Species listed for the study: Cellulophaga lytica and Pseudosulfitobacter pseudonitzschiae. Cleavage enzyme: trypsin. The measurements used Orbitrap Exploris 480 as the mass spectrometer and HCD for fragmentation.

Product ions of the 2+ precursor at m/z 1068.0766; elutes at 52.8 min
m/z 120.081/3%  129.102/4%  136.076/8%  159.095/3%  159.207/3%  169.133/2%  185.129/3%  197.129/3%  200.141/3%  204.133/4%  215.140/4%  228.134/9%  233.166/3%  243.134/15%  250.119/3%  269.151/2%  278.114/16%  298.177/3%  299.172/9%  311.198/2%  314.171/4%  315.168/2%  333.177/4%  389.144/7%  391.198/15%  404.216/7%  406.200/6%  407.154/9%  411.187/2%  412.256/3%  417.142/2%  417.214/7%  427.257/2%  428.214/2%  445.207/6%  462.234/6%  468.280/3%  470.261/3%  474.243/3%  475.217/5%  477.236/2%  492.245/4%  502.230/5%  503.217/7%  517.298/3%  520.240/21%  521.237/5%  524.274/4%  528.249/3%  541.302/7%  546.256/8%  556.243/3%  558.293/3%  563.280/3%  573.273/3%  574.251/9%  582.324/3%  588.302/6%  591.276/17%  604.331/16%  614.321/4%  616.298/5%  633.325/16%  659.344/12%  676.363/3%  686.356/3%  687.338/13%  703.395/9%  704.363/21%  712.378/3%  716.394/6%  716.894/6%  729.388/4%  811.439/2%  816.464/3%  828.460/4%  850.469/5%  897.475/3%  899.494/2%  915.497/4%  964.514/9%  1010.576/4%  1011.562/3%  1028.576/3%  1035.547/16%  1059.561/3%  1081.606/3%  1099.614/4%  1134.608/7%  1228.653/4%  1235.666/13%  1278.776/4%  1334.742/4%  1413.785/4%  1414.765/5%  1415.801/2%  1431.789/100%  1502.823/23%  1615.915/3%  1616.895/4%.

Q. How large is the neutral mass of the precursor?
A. The expression (m/z − 1.00728) × 2 evaluates to 2134.139 Da.

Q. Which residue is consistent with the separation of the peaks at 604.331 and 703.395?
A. Gap of 99.064 observed, consistent with residue mass 99.068 for valine (V).

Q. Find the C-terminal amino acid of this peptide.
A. It is lysine (K).

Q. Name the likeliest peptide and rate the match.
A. LEYNLAPVTVANFVSLAEGK [firm, 99%]

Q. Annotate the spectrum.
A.
204.133,y2 +GK
333.177,y3 +E
404.216,y4 +A
517.298,y5 +L
604.331,y6 +S
703.395,y7 +V
850.469,y8 +F
964.514,y9 +N
1035.547,y10 +A
1134.608,y11 +V
1235.666,y12 +T
1334.742,y13 +V
1431.789,y14 +P
716.394,y14 2+
1502.823,y15 +A
1615.915,y16 +L
243.134,b2 +LE
406.200,b3 +Y
520.240,b4 +N
633.325,b5 +L
704.363,b6 +A
129.102,y1-H2O
315.168,y3-H2O
1413.785,y14-H2O
1414.765,y14-NH3
502.230,b4-H2O
503.217,b4-NH3
616.298,b5-NH3
686.356,b6-H2O
687.338,b6-NH3
215.140,a2
492.245,a4
676.363,a6
1059.561,prec-NH3 2+
169.133,internal PV-CO
185.129,internal LA
197.129,internal PV
200.141,internal NL-CO
228.134,internal NL
250.119,internal YN-CO
278.114,internal YN
298.177,internal PVT
299.172,internal NLA
314.171,internal LAE
389.144,internal EYN-H2O
391.198,internal YNL
407.154,internal EYN
462.234,internal YNLA
468.280,internal PVTVA
582.324,internal PVTVAN
120.081,immonium F
136.076,immonium Y
716.894,y14 2+ isotope